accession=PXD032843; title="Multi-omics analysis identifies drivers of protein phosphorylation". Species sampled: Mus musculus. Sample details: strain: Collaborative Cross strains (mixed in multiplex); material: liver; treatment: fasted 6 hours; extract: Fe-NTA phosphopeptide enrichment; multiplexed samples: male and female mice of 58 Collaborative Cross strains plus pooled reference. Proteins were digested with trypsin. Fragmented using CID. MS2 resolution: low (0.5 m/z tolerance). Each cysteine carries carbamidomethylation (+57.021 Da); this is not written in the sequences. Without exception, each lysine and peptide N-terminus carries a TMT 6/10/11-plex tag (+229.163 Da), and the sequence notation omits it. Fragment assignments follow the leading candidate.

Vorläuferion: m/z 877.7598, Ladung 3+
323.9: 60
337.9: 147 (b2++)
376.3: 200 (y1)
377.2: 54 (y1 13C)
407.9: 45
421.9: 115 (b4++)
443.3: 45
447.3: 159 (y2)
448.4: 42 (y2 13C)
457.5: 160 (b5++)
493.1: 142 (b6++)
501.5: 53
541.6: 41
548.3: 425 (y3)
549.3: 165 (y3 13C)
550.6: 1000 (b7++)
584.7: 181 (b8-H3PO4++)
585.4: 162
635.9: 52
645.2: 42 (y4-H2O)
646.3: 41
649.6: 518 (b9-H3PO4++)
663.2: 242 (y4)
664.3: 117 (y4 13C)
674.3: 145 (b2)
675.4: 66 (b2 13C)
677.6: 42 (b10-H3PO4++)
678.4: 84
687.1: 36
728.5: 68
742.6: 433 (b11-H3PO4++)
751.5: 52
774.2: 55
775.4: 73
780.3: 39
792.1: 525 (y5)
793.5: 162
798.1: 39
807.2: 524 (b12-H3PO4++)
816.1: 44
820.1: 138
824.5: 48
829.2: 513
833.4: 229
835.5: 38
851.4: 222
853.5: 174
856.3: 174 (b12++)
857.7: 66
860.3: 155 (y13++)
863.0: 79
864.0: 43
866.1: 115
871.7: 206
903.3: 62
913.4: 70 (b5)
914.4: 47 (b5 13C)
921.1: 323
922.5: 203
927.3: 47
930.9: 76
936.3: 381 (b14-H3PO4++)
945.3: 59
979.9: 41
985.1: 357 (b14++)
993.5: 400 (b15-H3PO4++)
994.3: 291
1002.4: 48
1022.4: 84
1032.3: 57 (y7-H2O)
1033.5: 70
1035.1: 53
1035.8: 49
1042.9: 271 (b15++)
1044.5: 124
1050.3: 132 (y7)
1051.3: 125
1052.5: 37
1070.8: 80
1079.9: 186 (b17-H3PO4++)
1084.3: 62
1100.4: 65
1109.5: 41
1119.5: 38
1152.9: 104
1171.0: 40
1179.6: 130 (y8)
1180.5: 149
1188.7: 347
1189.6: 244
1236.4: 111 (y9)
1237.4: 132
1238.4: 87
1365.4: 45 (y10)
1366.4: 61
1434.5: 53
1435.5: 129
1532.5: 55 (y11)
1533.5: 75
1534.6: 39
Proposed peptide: SKPAAADS[Phospho]EGEEEEDTAK (high)
PTMs: phosphorylation on S8 | Monoisotopic mass: 2630.2569 Da | Mass error: +0.3 ppm | Protein match: ATP-binding cassette sub-family F member 1 (Abcf1, Q5RL55) | Protein positions: 187-204 | Organism: Mus musculus | Precursor neutral mass: 2630.258 Da | Order not fixed by the main ion series: S1-K2, P3-A4